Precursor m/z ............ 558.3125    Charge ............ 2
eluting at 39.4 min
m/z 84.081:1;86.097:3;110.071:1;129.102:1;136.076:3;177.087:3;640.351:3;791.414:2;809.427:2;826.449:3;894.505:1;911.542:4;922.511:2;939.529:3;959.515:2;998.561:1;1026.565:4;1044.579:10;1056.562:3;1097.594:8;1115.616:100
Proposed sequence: RPRTEVSLSA
Estimated probability: 99%
Modified residues: none
Molecular formula: C46H82N16O16
Monoisotopic mass: 1114.6095 Da
Precursor error: +0.9 ppm
Matched intensity: 80%
Bond coverage: 5 of 9
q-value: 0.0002
Protein: Trafficking protein particle complex subunit 5 (TRAPPC5, Q8IUR0)
Species: Homo sapiens
Assignments: 86.097 -> Imm-L/I; 177.087 -> y2; 640.351 -> b5; 809.427 -> b7-NH3; 826.449 -> b7; 911.542 -> a8; 922.511 -> b8-NH3; 939.529 -> b8; 959.515 -> y9; 1026.565 -> b9; 1115.616 -> prec

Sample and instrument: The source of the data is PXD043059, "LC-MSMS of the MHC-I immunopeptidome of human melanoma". The sample originates from Homo sapiens. Conditions of this sample: extract: MHC class I immunoprecipitated peptides. Keep in mind that nobody digested this sample with a protease before measuring it. For these measurements the instrument was orbitrap.